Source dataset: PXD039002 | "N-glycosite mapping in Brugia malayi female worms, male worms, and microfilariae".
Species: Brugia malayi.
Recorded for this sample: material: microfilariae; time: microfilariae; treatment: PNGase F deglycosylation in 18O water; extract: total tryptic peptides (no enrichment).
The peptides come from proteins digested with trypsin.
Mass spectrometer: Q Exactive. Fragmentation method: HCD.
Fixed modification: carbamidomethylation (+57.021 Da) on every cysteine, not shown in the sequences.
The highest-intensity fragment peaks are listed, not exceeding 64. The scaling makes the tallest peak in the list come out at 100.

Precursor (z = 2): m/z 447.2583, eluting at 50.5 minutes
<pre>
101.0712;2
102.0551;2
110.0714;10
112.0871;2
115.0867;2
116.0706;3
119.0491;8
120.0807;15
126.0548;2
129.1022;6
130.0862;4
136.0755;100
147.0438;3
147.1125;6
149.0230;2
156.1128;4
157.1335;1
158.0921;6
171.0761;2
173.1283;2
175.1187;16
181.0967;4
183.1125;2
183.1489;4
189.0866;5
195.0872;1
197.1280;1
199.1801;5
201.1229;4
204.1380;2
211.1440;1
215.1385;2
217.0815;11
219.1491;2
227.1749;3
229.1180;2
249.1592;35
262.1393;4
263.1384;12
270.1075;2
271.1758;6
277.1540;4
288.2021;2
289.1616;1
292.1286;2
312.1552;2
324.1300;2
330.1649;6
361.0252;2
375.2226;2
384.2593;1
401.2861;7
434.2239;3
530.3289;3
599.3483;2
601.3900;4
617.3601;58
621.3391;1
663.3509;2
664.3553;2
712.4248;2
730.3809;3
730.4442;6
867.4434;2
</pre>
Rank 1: YISEILR
Match confidence: 0.99
Formula: C41H68N10O12 | Precursor mass error: +0.3 ppm | Explained intensity: 68% | Bond coverage: 6 of 6 | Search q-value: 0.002 | Neutral mass: 892.502 Da | Order taken from the database: none
Interpreted peaks: 102.0551 is Imm-E | 112.0871 is Imm-R-NH3 | 136.0755 is Imm-Y | 158.0921 is y1-NH3 | 173.1283 is IS-CO internal | 175.1187 is y1 | 183.1125 is IS-H2O internal | 189.0866 is SE-CO internal | 199.1801 is IL-CO internal | 201.1229 is IS internal | 217.0815 is SE internal | 227.1749 is IL internal | 249.1592 is a2 | 271.1758 is y2-NH3 | 277.1540 is b2 | 288.2021 is y2 | 312.1552 is ISE-H2O internal | 330.1649 is ISE internal | 384.2593 is y3-NH3 | 401.2861 is y3 | 530.3289 is y4 | 599.3483 is y5-H2O | 617.3601 is y5 | 730.4442 is y6